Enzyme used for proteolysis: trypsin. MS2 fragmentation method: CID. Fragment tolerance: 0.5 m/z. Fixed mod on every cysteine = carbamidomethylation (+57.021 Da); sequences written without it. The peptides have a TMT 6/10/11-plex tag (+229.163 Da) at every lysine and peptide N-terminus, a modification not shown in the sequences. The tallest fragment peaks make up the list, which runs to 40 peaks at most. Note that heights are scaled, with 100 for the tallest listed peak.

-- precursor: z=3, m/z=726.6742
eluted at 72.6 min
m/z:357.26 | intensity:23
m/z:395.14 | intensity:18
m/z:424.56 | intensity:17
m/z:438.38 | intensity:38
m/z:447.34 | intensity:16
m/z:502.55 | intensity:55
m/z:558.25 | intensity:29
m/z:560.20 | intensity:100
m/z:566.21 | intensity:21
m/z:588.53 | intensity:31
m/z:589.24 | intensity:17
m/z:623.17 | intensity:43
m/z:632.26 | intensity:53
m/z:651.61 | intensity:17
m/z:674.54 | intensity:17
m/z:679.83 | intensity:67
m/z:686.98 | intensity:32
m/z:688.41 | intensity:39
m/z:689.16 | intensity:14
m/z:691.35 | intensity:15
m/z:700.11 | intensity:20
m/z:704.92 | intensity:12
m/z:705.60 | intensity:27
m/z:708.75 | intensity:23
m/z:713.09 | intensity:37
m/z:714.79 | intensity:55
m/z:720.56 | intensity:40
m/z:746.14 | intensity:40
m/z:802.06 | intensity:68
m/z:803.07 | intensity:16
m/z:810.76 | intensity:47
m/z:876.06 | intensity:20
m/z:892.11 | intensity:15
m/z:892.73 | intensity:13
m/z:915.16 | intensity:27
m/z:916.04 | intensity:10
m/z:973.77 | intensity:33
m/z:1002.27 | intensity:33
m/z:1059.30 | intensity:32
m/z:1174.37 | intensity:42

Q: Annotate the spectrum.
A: y3 395.14, y4 558.25, y5 686.98, y6 802.06, y7 915.16, y9 1059.30, y10 1174.37, y11(2+) 651.61, b4 566.21, b5 713.09, b5(2+) 357.26, b6 876.06, b7(2+) 502.55, b8(2+) 560.20, b9(2+) 588.53, b10(2+) 632.26, b12(2+) 746.14, b13(2+) 810.76, b14(2+) 892.11, b15(2+) 973.77, b11-H2O(2+) 679.83, y8 or b16(2+) 1002.27, precursor-H2O(3+) 720.56, y6 iso1 803.07, y7 iso1 916.04

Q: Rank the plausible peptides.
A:
  AHGAFYQDGSLDEYYGR [0.99]

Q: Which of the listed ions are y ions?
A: y3, y4, y5, y6, y7, y9, y10 and y11.

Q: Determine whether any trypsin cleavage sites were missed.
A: The peptide contains none.

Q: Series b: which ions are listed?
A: b4, b5, b6, b7, b8, b9, b10, b12, b13, b14 and b15.